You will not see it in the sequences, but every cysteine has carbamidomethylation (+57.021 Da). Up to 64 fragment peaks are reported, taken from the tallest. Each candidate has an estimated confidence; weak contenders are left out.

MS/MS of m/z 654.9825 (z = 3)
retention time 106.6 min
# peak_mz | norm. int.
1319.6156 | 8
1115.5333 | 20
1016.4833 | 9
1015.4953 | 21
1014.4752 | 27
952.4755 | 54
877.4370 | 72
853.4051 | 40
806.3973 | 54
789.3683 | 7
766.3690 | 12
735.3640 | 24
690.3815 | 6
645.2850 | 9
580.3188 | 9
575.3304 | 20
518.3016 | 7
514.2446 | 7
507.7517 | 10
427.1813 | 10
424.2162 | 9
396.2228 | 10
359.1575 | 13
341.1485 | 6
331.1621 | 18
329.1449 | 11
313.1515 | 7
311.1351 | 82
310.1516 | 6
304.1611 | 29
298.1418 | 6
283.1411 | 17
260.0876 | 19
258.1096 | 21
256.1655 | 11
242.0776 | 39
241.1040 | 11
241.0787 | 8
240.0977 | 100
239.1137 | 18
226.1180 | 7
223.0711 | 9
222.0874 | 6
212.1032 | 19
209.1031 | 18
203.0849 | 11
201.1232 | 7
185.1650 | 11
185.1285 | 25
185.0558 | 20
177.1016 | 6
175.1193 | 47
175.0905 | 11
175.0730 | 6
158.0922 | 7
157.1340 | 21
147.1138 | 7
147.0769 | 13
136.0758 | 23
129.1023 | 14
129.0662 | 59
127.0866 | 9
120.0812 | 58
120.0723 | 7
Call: EQALAMGFTHAACGPFVR
Confidence: 99%
Modified residues: only the fixed ones
Formula: C86H131N25O24S2
Calculated monoisotopic mass: 1961.9240 Da
Error: +0.8 ppm
Share of listed intensity explained: 59%
Backbone bonds with an ion: 11 of 17
Source protein: Lipoyl synthase (lipA, B4EV01)
Observed mass: 1961.926 Da
Order taken from the database: E1-Q2, L4-M6, G7-F8, P15-V17
Peak identities: 175.1193 is y(1) | 518.3016 is y(4) | 575.3304 is y(5) | 735.3640 is y(6) | 806.3973 is y(7) | 877.4370 is y(8) | 1014.4752 is y(9) | 507.7517 is y(9)^2 | 1115.5333 is y(10) | 1319.6156 is y(12) | 853.4051 is y(16)^2 | 258.1096 is b(2) | 329.1449 is b(3) | 158.0922 is y(1)-17 | 789.3683 is y(7)-17 | 240.0977 is b(2)-18 | 241.0787 is b(2)-17 | 311.1351 is b(3)-18 | 424.2162 is b(4)-18 | 157.1340 is internal AL-28 | 175.0905 is internal AM-28 | 185.1285 is internal AL | 203.0849 is internal AM | 209.1031 is internal HA | 239.1137 is internal TH | 256.1655 is internal ALA | 310.1516 is internal THA | 120.0812 is Imm-F | 241.1040 is b(2)-18+i
Likely co-fragmented peptide: DSGVVSSLFDER, charge 2, m/z 655.81; its peaks: 260.0876 is b(3) | 304.1611 is y(2) | 359.1575 is b(4) | 766.3690 is y(6) | 952.4755 is y(8)

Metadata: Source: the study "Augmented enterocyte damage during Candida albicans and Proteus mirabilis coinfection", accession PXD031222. Organisms in this study: Candida albicans and Proteus mirabilis HI4320. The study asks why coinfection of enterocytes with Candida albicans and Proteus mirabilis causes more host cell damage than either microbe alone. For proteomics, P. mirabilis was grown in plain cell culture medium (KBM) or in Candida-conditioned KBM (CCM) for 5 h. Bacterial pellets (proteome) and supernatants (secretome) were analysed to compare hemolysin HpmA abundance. Enzyme used for proteolysis: trypsin. Mass spectrometer: Q Exactive HF.